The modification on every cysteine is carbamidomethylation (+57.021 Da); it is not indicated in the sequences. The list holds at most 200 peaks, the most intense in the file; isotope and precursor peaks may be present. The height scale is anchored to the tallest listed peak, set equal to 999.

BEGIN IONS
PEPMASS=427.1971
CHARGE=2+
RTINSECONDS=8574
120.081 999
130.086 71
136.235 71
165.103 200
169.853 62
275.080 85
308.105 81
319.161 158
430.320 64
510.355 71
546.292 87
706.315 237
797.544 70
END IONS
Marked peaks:
120.081: imm(F)
706.315: y6
319.161: y3
546.292: y5
275.080: internal CN
308.105: b2
130.086: y1-NH3
Candidate: FCNIGDK
Confidence: high
Alternatives: none
Mods: only the fixed ones
Calculated mass: 852.3800 Da
Mass error: -0.4 ppm
Intensity explained: 76%
Backbone bonds with an ion: 3 of 6
Cleavage: one end was not made by the enzyme

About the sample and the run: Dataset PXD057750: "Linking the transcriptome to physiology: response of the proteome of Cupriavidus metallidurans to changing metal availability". The sample under study is from Cupriavidus metallidurans CH34. Sample details: medium: Tris-buffered mineral salt medium with sodium gluconate. The enzyme used for digestion was trypsin. Fragmentation was carried out by HCD, with Orbitrap Exploris 480 as the instrument.